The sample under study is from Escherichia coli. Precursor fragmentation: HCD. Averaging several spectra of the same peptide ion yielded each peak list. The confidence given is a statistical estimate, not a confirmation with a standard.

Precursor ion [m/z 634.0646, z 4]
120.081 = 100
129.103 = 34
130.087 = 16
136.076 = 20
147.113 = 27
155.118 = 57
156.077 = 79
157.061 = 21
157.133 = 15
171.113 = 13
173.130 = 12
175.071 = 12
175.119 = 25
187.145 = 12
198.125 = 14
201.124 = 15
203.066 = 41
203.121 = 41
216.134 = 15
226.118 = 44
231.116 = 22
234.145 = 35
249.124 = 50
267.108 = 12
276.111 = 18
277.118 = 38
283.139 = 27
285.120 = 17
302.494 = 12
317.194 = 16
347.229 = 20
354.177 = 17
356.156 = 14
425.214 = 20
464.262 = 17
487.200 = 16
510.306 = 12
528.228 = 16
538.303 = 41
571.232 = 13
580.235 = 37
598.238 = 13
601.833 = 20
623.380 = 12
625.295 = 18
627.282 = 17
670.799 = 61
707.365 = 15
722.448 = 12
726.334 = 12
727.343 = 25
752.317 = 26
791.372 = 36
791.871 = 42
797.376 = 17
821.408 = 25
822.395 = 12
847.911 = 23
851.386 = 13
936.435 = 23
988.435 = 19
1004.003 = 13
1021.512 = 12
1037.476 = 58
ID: SDVPQGAAILGAISGAHHVHQMAEH
Chance of being right: 99%
Elemental formula: C108H169N35O34S
Theoretical neutral mass: 2532.2292 Da
Share of listed intensity explained: 39%
Backbone bonds with an ion: 15 of 24
Taxon: Escherichia coli
Annotation:
| m/z | ion |
|---|---|
| 156.077 | y1 |
| 175.071 | a2 |
| 203.066 | b2 |
| 267.108 | y2-H2O |
| 283.139 | int(PQG) |
| 285.120 | y2 |
| 354.177 | int(PQGA) |
| 356.156 | y3 |
| 425.214 | int(PQGAA) |
| 487.200 | y4 |
| 538.303 | int(PQGAAI) |
| 598.238 | y5-NH3 |
| 627.282 | y11(2+) |
| 670.799 | y12(2+) |
| 726.334 | b8 |
| 727.343 | y13(2+) |
| 752.317 | y6 |
| 791.372 | y15(2+) |
| 791.871 | y15(2+) isotope |
| 821.408 | b9-H2O |
| 822.395 | b9-NH3 |
| 847.911 | y16(2+) |
| 851.386 | y7 |
| 988.435 | y8 |
| 1004.003 | y20(2+) |